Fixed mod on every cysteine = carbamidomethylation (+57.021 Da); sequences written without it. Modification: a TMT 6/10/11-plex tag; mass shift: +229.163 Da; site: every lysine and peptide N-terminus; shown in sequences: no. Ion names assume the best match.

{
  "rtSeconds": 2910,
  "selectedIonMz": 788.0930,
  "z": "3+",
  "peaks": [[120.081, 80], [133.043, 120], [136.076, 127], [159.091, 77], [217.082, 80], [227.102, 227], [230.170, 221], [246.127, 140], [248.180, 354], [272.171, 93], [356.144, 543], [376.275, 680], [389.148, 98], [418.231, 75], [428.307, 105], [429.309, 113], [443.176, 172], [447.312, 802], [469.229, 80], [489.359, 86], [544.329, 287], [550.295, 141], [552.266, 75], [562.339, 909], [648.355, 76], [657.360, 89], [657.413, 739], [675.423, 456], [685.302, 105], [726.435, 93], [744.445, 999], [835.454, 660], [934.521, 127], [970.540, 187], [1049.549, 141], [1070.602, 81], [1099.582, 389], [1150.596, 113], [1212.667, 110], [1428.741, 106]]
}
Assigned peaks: imm(C(cam)) = 133.04, internal TD = 217.08, internal PE = 227.10, cleaved tag = 230.17, internal PEE = 356.14, y1 = 376.28, internal CLN[+0.9840] = 389.15, y5(2+) = 418.23, internal SPEE = 443.18, y2 = 447.31, internal PEEL = 469.23, b3 = 544.33, y3 = 562.34, b4 = 657.41, y4 = 675.42, internal PEELTD = 685.30, b5-H2O = 726.44, b5 = 744.45, y5 = 835.45, y6 = 934.52, b7 = 970.54, y7 = 1049.55, b8 = 1099.58, y8 = 1150.60, b9 = 1212.67, b11 = 1428.74
Proposed peptide: TNVISPEELTDVCLN[+0.9840]AK, confident, 99%
PTMs: deamidation on N15; Elemental formula: C96[13C]8H174N22[15N]2O35S; Calculated monoisotopic mass: 2361.2503 Da; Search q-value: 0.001; Residues the ladder does not order: T1-V3, P6-E7

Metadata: The sample is from Oceanidesulfovibrio marinus. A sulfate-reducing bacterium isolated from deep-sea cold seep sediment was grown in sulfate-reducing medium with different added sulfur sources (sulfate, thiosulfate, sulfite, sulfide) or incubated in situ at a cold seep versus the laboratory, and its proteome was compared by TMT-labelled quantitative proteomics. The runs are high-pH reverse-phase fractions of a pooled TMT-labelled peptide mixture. Experimental condition: run type: fraction series; strain: CS1; material: cells. Protein digestion was performed with trypsin. Fragmentation: HCD; instrument: Q Exactive Plus.